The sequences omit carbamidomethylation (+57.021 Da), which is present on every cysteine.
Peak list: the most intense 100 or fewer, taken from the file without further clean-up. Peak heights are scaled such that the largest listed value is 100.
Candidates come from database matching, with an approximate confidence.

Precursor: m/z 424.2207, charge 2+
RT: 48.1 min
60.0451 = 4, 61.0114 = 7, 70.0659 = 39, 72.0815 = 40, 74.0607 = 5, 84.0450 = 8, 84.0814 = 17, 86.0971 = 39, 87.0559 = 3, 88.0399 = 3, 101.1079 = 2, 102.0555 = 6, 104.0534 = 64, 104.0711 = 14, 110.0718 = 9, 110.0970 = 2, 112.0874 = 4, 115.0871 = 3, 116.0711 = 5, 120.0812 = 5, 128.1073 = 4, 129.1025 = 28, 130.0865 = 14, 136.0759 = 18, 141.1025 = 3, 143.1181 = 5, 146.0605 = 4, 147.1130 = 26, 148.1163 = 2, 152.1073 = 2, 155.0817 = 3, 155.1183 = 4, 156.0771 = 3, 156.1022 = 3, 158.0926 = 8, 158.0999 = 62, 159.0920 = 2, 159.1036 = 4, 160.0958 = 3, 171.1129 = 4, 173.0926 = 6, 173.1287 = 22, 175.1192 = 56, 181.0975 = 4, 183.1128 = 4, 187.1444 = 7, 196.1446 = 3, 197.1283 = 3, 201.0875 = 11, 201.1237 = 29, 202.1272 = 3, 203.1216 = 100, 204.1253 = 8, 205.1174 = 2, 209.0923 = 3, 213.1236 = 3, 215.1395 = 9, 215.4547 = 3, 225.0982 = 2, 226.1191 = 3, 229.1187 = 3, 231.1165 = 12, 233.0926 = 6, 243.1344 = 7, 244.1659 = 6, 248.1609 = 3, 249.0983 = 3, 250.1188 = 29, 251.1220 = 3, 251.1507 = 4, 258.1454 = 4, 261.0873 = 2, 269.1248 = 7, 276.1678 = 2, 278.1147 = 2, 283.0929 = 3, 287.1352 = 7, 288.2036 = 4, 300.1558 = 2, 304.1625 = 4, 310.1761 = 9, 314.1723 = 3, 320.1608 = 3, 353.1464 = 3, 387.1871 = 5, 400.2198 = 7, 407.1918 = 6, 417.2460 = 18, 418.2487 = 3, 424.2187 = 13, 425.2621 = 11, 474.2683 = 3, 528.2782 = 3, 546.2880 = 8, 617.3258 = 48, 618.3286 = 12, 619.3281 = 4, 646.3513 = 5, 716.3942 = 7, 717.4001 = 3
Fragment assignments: imm V (72.0815), imm E-H2O (84.0450), imm L/I (86.0971), imm E (102.0555), imm M (104.0534), imm R-NH3 (112.0874), internal-VA-CO (143.1181), y1-NH3 (158.0926), internal-VA (171.1129), internal-AE-CO (173.0926), y1 (175.1192), internal-AE (201.0875), a2 (203.1216), a2 M+1 (204.1253), internal-EL-CO (215.1395), b2 (231.1165), internal-EL (243.1344), y2-NH3 (287.1352), internal-VAE (300.1558), y2 (304.1625), internal-AEL (314.1723), y3-NH3 (400.2198), y3 (417.2460), y3 M+1 (418.2487), precursor^2 (424.2187), y4-H2O (528.2782), y4 (546.2880), y5 (617.3258), y5 M+1 (618.3286), y5 M+2 (619.3281), y6 (716.3942), y6 M+1 (717.4001)
Best match: MVAELER
Est. probability: 99%
Alternatives: -
Modified residues: none
Formula: C35H62N10O12S
Error: -0.1 ppm
Matched intensity: 50%
Residues whose order the peaks leave open: none

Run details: The sample originates from Staphylococcus aureus. Sample conditions: strain: SA191REV (sequence type 239); material: cells; medium: LB. Cleaved with trypsin. Instrument | Q Exactive HF.